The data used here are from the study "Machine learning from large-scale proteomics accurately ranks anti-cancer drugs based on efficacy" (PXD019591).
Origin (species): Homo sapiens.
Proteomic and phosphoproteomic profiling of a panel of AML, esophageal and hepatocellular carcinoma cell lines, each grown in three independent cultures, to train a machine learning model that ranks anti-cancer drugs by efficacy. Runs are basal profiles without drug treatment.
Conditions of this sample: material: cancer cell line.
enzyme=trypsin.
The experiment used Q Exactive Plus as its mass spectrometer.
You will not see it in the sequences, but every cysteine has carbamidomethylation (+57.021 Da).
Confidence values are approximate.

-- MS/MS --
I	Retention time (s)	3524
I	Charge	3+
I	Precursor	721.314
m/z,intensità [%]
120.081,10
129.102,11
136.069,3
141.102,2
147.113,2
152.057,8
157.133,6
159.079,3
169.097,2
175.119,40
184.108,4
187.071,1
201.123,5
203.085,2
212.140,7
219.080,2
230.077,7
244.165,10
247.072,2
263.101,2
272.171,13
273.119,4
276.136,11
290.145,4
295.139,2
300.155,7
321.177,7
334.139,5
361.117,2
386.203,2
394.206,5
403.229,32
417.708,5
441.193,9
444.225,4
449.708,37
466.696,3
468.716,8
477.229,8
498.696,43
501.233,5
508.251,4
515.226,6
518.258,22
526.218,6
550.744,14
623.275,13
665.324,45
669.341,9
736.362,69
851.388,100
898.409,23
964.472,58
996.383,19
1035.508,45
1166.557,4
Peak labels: y(1)+ at 175.119; y(2)+ at 290.145; y(3)+ at 403.229; y(4)+ at 518.258; y(5)+ at 665.324; y(6)+ at 736.362; y(7)+ at 851.388; y(8)+ at 964.472; y(9)+ at 1035.508; y(10)+ at 1166.557; b(2)+ at 276.136; b(4)+ at 444.225; b(9)+ at 996.383; b(9)++ at 498.696; y(2)-NH3+ at 273.119; y(3)-NH3+ at 386.203; y(4)-NH3+ at 501.233; b(2)-CH4SO+ at 212.140; b(7)-H3PO4+ at 669.341; b(9)-H3PO4+ at 898.409; b(9)-H3PO4++ at 449.708; b(10)-H3PO4++ at 515.226; b(11)-H3PO4++ at 550.744; internal PA-CO at 141.102; internal PA at 169.097; internal DA at 187.071; internal MA at 203.085; internal DM-CO at 219.080; internal ND at 230.077; internal DM at 247.072; internal FD at 263.101; internal ALD at 300.155; internal DAF at 334.139; internal NDM at 361.117; imm(F) at 120.081
Candidate: M[Oxidation]KPAGS[Phospho]VNDMALDAFDLDR, 99%
PTMs: oxidation on M1 and phosphorylation on S6
Formula: C87H141N24O34PS2
Explained intensity: 83%
Bonds covered: 12 of 18
Protein match: Ena/VASP-like protein (EVL, Q9UI08)
Protein positions: 364-382
Measured neutral mass: 2160.920 Da
Residues whose order the peaks leave open: M1-K2, P3-A4, G5-D9